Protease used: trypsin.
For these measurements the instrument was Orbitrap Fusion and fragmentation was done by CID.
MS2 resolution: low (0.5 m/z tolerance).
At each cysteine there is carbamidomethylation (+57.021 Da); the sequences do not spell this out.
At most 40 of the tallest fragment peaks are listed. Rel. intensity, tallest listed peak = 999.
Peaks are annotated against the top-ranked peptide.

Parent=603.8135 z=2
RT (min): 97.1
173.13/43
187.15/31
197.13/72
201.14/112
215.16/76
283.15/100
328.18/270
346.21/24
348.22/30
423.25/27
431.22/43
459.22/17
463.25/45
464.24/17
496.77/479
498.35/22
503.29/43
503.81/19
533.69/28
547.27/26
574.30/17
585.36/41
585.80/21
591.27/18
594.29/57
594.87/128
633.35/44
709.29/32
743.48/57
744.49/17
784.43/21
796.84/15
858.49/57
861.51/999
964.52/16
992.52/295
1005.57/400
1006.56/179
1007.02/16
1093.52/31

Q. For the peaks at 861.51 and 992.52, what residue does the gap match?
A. The observed gap, 131.01, agrees with the residue mass of methionine (M), 131.04.

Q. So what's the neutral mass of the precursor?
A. It comes to 1205.612 Da, via (m/z − 1.00728) × 2.

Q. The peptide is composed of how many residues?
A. Length: 10 residues.

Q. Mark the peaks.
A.
m/z 423.25: y3
m/z 633.35: y5
m/z 861.51: y7
m/z 431.22: y7^2+
m/z 992.52: y8
m/z 496.77: y8^2+
m/z 1093.52: y9
m/z 547.27: y9^2+
m/z 215.16: b2
m/z 346.21: b3
m/z 574.30: b5
m/z 784.43: b7
m/z 197.13: b2-H2O
m/z 328.18: b3-H2O
m/z 187.15: a2
m/z 594.87: parent-H2O^2+

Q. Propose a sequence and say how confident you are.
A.
- ITMPMPIFEK (prob. 99%)

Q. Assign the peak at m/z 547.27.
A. m/z 547.27 is labelled y9^2+, which refers to the last 9 residues (TMPMPIFEK), charge 2+.

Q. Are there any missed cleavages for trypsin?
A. No missed sites.

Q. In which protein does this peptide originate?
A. Sugar phosphate transporter domain-containing protein (AB1Y20_005211, A0AB34J576), residues 77 to 86.

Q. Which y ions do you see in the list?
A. y3, y5, y7, y8 and y9.